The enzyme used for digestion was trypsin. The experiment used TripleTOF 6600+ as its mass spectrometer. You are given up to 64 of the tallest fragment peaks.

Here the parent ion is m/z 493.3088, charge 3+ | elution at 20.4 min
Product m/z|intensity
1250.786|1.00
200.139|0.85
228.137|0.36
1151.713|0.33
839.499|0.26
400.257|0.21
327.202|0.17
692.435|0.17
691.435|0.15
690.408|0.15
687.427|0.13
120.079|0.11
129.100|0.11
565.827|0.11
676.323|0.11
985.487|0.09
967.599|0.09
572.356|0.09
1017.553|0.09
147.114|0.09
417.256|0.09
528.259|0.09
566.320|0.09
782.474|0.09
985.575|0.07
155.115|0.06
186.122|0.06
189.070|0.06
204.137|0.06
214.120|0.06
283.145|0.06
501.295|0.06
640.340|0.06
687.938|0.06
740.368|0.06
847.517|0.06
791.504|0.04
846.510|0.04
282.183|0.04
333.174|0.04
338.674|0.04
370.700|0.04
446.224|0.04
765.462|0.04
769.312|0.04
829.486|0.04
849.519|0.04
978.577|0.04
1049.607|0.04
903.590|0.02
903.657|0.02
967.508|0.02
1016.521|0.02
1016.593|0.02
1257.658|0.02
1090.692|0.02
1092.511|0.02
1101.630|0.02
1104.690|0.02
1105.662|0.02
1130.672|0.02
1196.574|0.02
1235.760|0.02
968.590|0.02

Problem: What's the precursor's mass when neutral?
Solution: M = (m/z − 1.00728) × 3 = 1476.905 Da.

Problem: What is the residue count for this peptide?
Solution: 15 amino acid residues.

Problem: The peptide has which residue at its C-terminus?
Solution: Lysine (K).

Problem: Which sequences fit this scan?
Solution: NLVALKGPLATPVGK
How sure: 0.99

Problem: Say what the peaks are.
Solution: 147.114 is y1, 186.122 is y2-H2O, 200.139 is a2, 204.137 is y2, 228.137 is b2, 282.183 is int PLA, 327.202 is b3, 400.257 is y4, 501.295 is y5, 765.462 is y8-NH3, 782.474 is y8, 839.499 is y9, 967.599 is y10, 1151.713 is y12, 1250.786 is y13

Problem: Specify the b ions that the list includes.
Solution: b2 and b3.

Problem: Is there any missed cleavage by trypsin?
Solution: The sequence shows 1: after K6.

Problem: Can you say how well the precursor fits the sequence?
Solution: The calculated m/z equals 493.3082; accordingly, the error equals +1.2 ppm.